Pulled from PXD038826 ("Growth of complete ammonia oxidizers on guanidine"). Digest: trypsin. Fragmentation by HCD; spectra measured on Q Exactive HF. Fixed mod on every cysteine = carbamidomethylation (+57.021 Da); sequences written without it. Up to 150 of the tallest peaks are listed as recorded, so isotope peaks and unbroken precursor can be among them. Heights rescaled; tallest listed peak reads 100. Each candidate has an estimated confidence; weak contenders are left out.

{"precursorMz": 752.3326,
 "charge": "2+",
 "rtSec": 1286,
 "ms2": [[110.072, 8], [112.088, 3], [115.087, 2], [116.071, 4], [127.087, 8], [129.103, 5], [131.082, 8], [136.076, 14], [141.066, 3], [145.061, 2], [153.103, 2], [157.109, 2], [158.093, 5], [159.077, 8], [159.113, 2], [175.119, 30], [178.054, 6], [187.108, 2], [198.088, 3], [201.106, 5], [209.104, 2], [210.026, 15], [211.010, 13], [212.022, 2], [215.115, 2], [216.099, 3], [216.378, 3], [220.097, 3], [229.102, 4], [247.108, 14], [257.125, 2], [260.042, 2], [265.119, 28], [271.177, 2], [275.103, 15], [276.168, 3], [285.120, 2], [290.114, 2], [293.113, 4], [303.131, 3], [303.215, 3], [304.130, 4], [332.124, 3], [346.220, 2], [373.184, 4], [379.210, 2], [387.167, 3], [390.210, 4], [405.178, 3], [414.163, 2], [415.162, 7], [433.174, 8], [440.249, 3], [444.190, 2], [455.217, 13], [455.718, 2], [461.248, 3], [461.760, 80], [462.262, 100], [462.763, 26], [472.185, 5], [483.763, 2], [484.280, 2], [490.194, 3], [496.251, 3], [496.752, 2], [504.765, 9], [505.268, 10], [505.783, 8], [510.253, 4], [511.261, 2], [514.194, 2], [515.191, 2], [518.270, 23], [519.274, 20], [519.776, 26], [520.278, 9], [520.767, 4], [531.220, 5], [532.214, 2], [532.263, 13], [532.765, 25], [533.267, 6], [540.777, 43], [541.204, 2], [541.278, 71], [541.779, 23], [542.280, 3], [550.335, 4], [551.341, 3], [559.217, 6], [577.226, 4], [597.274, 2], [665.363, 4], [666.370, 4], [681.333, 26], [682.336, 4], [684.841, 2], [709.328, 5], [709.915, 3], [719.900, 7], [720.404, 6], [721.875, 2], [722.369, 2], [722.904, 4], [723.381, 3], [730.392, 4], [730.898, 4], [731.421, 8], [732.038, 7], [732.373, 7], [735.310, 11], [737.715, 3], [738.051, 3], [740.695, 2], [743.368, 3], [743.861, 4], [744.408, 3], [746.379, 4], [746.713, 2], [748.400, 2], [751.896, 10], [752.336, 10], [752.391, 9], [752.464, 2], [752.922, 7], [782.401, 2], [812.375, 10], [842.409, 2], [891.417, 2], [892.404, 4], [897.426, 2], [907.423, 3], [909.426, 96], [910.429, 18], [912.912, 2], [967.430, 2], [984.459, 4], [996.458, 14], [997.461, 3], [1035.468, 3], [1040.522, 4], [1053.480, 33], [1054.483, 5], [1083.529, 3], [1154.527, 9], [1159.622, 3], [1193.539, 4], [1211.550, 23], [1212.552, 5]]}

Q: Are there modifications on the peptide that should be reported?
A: The answer is no.

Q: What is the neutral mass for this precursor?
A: M = (m/z − 1.00728) × 2 = 1502.651 Da.

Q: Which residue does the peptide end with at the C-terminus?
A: R = arginine.

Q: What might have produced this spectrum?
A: EYGTGSPMYGANTR (secure, 99%)

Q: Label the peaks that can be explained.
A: 112.088 immonium R-NH3 | 136.076 immonium Y | 157.109 y1-H2O | 158.093 y1-NH3 | 175.119 y1 | 198.088 internal GTG-H2O | 216.099 internal GTG | 265.119 a2 | 275.103 b2-H2O | 276.168 y2 | 293.113 b2 | 303.131 internal GTGS | 332.124 b3-H2O | 373.184 y3-NH3 | 390.210 y3 | 433.174 b4-H2O | 455.217 y8^2 | 455.718 y8^2+i | 461.248 y4 | 490.194 b5-H2O | 518.270 y5 | 577.226 b6-H2O | 597.274 y12-H2O^2 | 681.333 y6 | 682.336 y6+i | 752.336 p^2 | 812.375 y7 | 891.417 y8-H2O | 892.404 y8-NH3 | 909.426 y8 | 910.429 y8+i | 996.458 y9 | 997.461 y9+i | 1035.468 y10-H2O | 1053.480 y10 | 1054.483 y10+i | 1154.527 y11 | 1193.539 y12-H2O | 1211.550 y12 | 1212.552 y12+i

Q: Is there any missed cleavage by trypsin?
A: No missed cleavages.

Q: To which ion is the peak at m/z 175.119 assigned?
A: The peak at m/z 175.119 is assigned to y1, which represents the last residue (R), charge 1+.

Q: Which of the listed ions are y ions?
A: y1, y2, y3, y4, y5, y6, y7, y8, y9, y10, y11 and y12.

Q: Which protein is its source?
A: Right handed beta helix domain-containing protein (NITINOP_2435, A0A0S4KUD4), residues 144 to 157.